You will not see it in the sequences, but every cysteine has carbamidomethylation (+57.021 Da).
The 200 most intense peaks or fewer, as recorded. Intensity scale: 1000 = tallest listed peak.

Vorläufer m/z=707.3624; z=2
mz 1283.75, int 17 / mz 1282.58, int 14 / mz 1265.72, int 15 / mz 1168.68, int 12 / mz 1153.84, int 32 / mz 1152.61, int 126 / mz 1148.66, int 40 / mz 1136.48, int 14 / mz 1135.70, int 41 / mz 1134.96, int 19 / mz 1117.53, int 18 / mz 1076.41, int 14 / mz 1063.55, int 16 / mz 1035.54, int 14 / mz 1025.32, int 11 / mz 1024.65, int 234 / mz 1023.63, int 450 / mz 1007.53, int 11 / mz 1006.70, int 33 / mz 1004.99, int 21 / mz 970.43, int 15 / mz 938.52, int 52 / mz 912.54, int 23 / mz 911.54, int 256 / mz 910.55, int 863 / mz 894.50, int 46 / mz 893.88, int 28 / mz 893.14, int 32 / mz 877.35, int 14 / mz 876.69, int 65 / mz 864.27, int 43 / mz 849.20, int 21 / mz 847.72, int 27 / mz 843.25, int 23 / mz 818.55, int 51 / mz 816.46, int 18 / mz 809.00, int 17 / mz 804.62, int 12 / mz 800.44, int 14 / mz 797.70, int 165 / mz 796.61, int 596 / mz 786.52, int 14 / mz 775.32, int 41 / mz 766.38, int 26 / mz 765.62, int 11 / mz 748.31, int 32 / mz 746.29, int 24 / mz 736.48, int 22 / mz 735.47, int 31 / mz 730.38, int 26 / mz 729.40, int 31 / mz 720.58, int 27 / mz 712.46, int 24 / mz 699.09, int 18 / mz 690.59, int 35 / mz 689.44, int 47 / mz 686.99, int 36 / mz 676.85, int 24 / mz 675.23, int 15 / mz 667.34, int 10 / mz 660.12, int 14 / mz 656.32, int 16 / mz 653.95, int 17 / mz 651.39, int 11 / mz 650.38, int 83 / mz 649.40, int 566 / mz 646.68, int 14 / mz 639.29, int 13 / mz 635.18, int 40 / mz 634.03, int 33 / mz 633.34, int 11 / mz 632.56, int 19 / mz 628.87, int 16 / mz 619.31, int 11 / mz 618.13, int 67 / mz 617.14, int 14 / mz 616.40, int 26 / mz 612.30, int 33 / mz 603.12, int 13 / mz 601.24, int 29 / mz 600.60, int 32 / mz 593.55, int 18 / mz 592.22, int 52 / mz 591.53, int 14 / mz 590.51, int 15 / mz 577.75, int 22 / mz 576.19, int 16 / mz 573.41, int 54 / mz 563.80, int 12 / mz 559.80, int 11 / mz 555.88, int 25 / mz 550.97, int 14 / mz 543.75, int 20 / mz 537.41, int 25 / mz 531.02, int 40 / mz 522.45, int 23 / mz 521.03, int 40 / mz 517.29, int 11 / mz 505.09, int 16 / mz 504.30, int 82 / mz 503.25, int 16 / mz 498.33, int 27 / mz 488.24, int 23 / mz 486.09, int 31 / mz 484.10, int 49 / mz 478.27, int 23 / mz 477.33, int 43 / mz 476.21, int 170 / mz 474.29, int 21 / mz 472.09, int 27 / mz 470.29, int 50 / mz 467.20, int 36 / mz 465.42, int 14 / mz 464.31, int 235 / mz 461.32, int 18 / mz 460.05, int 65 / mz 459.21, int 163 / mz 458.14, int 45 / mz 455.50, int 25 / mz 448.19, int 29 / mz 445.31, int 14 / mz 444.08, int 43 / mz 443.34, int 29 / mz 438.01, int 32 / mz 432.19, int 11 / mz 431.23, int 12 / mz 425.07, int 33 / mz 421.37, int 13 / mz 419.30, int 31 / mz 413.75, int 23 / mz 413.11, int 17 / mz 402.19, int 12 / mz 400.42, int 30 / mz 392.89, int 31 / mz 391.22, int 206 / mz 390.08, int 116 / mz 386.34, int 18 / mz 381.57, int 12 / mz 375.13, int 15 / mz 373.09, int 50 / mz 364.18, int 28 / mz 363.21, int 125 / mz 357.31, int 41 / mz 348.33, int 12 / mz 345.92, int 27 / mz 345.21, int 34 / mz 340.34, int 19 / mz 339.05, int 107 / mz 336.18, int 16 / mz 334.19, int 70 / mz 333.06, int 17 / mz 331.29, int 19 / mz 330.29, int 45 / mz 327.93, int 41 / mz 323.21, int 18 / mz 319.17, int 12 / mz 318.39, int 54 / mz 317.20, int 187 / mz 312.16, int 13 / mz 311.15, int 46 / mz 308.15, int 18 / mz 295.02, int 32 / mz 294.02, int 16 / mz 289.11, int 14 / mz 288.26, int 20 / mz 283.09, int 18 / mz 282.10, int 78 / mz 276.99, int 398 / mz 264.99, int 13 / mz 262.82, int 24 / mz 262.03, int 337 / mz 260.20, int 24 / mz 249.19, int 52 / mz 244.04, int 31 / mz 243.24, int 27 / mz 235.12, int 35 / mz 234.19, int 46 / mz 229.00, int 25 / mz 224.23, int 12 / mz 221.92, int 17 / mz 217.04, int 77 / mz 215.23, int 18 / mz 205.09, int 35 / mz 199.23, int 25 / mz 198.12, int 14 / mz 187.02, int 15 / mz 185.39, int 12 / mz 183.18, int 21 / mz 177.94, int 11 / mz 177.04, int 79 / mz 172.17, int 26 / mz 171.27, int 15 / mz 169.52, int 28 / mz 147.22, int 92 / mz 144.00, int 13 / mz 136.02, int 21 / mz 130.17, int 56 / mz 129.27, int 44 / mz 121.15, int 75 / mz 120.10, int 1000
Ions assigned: y1 +K = 147.22; y2 +L = 260.20; y3 +G = 317.20; y4 +F = 464.31; y6 +GQ = 649.40; y7 +F = 796.61; y8 +N = 910.55; y9 +L = 1023.63; y10 +E = 1152.61; b3 +GGF = 262.03; b4 +E = 391.22; b5 +L = 504.30; y1-NH3 = 130.17; y2-NH3 = 243.24; a3 = 234.19; a4 = 363.21; a5 = 476.21; Imm-F = 120.10; y4 isotope = 465.42; y6 isotope = 650.38; y7 isotope = 797.70; y8 isotope = 911.54; y9 isotope = 1024.65
Peptide: GGFELNFGQFGLK 99%
Chemical formula: C67H96N16O18; Calculated monoisotopic mass: 1412.7089 Da; Explained intensity: 52%; Bonds covered: 9 of 12; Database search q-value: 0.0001; Protein match: Large ribosomal subunit protein uL16 (rplP, A9W4Q8); Position in protein: 23-35; Organism: Methylorubrum extorquens

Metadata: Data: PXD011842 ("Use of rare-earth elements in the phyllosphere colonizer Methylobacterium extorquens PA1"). Organism(s): Methylorubrum extorquens PA1. Experimental condition: strain: PA1; material: bacterial cells. The protein sample was treated with trypsin for digestion. Setup: Orbitrap Fusion, HCD. Fragments were measured at unit resolution, so match them within 0.5 m/z.